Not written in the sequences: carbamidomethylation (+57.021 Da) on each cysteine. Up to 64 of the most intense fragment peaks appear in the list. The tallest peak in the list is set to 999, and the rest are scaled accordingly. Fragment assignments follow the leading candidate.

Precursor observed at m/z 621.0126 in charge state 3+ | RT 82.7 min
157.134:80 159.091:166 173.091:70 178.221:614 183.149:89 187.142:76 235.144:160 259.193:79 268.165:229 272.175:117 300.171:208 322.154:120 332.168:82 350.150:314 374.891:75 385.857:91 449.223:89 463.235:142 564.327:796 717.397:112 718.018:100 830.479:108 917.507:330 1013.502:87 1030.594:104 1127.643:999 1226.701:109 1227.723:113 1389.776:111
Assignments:
- y5, 717.397
- y6, 830.479
- y7, 917.507
- y8, 1030.594
- y9, 1127.643
- y9^2+, 564.327
- y10, 1226.701
- y11, 1389.776
- b2, 173.091
- b3-H2O, 268.165
- internal-LW-CO, 272.175
- internal-LW, 300.171
- internal-WY-CO, 322.154
- internal-WY, 350.150
- internal-WYV, 449.223
- internal-LWY, 463.235
- W immonium, 159.091
Candidate sequences:
1) ATLWYVPLSLK(gg)NVDK 0.95
2) ATLWYVPLSLKNVDK(gg) 0.05
The fragments leave the site open.
Chemical formula: C87H137N21O24 | Explained intensity: 71% | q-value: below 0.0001 | Protein match: Cytosolic acyl coenzyme A thioester hydrolase (ACOT7, O00154) | Residues: 158-172 | Taxon: Homo sapiens | Observed mass: 1860.016 Da

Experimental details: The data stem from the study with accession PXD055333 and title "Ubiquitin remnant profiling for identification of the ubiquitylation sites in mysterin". The sample was obtained from Homo sapiens. The sample: strain: HEK293T; material: cells; genotype: mysterin wild type overexpression; extract: K-ε-GG ubiquitin remnant peptide enrichment. Peptides were produced with trypsin as the protease. Instrument: Orbitrap Fusion Lumos (fragmentation by HCD).